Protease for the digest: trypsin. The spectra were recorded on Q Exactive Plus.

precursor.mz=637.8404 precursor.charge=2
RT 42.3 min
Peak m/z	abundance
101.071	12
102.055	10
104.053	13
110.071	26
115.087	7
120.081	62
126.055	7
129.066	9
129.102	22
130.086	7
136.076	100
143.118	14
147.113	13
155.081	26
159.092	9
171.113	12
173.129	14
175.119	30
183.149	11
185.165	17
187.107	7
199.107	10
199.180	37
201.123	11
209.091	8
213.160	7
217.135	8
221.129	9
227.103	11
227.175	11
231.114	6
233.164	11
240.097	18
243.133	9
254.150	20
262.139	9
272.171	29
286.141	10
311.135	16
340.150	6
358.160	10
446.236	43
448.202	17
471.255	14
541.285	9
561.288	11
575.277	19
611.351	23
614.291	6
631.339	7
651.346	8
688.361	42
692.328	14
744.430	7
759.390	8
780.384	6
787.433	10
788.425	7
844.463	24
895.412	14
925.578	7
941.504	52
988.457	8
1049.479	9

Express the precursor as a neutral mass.
The value is 1273.666 Da, the product of (m/z − 1.00728) and 2.

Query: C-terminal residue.
Residue: arginine (R).

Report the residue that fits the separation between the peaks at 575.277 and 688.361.
Delta = 113.084; match: leucine or isoleucine (L/I) (residue mass 113.084).

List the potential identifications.
GLYPGVLEPSSR (confidence 99%)

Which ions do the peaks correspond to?
y(1): 175.12
y(4): 446.24
y(5): 575.28
y(6): 688.36
y(7): 787.43
y(9): 941.50
y(9)^2+: 471.26
b(2): 171.11
a(2): 143.12
int(PGV): 254.15
Imm-E: 102.06
Imm-Y: 136.08